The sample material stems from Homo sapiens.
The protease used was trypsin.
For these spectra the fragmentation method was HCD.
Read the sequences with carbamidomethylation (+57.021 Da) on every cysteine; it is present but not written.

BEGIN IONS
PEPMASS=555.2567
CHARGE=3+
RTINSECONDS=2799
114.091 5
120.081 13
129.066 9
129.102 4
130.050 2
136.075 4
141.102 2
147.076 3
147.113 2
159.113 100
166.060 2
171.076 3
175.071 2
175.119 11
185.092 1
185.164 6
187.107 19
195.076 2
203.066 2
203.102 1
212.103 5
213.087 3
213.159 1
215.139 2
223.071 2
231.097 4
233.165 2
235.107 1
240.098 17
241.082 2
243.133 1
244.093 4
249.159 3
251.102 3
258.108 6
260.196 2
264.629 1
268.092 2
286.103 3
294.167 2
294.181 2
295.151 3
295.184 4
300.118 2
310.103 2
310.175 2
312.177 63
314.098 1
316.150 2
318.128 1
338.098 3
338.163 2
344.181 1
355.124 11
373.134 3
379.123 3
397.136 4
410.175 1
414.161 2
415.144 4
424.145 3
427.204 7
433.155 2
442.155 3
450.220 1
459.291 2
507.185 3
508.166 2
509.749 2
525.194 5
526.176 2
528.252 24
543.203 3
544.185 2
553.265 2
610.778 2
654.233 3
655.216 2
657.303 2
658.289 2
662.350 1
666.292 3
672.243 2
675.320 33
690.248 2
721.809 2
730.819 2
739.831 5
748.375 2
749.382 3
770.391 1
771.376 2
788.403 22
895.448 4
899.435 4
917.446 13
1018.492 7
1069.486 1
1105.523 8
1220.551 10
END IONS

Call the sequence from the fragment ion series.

The neutral mass of the precursor (m/z 555.2567, 3+) is 1662.748 Da.

The y series goes from the C-terminus, and its starting value is water plus a proton (19.018):
y1 175.119: +156.101 = R
y2 312.177: +137.058 = H
y3 427.204: +115.027 = a gap consistent with D
y4 528.252: +101.048 = T
y5 675.320: +147.068 = F
y6 788.403: +113.083 = L/I
y7 917.446: +129.043 = E
y8 1018.492: +101.046 = T
y9 1105.523: +87.031 = S
y10 1220.551: +115.028 = D
Difference between MH+ and the last y ion: 443.20 = a stretch of undetermined residues

Take a proton (1.007) as the start and read the b series from the N-terminus:
b2 187.107: +186.100 = a mass that would fit S + V
b3 316.150: +129.043 = E

Across the two ladders, b 316.150 to the complement of y 1220.551: 128.06 = Q

What the steps support is [186.100]EQDSTELFT[115.027]HR; they leave the rest open. Mass does not tell L from I, so L stands for either.

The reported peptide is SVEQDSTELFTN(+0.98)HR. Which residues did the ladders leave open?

186.100 = SV (calculated 186.100)
115.027 = N(+0.98) (calculated 115.027)
Calculated mass 1662.749 Da; observed 1662.748 Da.

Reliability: 99%
Assignments:
mz,ion
159.113,a2
312.177,y2
675.320,y5
528.252,y4
788.403,y6
187.107,b2
240.098,int. EQ-18
120.081,imm(F)
917.446,y7
175.119,y1
355.124,int. EQD-18
1220.551,y10
1105.523,y9
1018.492,y8
427.204,y3
258.108,int. EQ
244.093,int. QD
899.435,y7-18
231.097,int. TE
373.134,int. EQD
295.151,y2-17
666.292,y11-17^2+
213.087,int. TE-18
316.150,b3
338.163,y5^2+
203.066,int. DS
730.819,y12-17^2+
300.118,int. STE-18
658.289,y5-17
771.376,y6-17
657.303,y5-18
433.155,int. DSTE
215.139,int. EL-28
553.265,y9^2+
610.778,y10^2+
294.167,y2-18
175.071,int. DS-28
509.749,y8^2+
410.175,y3-17
770.391,y6-18
450.220,y7-18^2+
318.128,int. STE
264.629,y4^2+
344.181,int. TEL
243.133,int. EL
203.102,int. TE-28